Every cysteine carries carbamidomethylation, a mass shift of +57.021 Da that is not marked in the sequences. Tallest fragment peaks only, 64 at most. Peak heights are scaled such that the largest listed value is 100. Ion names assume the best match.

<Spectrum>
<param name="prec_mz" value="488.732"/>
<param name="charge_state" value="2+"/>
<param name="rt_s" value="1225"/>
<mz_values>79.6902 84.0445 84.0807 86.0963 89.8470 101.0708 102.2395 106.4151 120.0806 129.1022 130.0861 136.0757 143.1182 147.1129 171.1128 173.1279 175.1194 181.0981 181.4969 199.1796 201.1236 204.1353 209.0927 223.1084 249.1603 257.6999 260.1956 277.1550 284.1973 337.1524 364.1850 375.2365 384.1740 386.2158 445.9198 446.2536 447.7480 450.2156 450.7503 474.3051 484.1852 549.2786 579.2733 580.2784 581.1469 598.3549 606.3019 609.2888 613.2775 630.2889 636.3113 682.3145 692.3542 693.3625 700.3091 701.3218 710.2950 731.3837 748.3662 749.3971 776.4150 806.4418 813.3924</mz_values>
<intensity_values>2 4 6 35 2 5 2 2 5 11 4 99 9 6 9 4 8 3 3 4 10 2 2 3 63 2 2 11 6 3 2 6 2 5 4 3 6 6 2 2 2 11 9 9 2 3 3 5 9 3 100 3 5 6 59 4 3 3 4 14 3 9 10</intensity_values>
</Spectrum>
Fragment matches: y1+ +R at 175.12 | y3+ +QM(ox) at 450.22 | y4+ +Y at 613.28 | y5+ +S at 700.31 | y6+ +L at 813.39 | b2+ +YL at 277.16 | b3+ +S at 364.19 | y3-CH4SO+ at 386.22 | y4-CH4SO+ at 549.28 | y5-CH4SO+ at 636.31 | y6-CH4SO+ at 749.40 | a2+ at 249.16 | internal LS-CO at 173.13 | internal LS at 201.12 | Q-NH3 immonium at 84.04 | L/I immonium at 86.10 | Q immonium at 101.07 | Y immonium at 136.08
Putative IDs: {"YLSYQM(ox)R": "confident, 99%"}
PTMs: oxidation on M6; Calculated mass: 975.4484 Da; Explained intensity: 71%; Bonds covered: 5 of 6; Species: Toxoplasma gondii; Observed mass: 975.449 Da; Order taken from the database: Q5-M6

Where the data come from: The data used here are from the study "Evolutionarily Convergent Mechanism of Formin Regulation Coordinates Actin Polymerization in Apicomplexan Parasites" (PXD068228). Organism(s): Toxoplasma gondii ME49. Conditions of this sample: strain: ME49; extract: in-gel tryptic digest. Proteins were digested with trypsin. Instrument = Orbitrap Eclipse.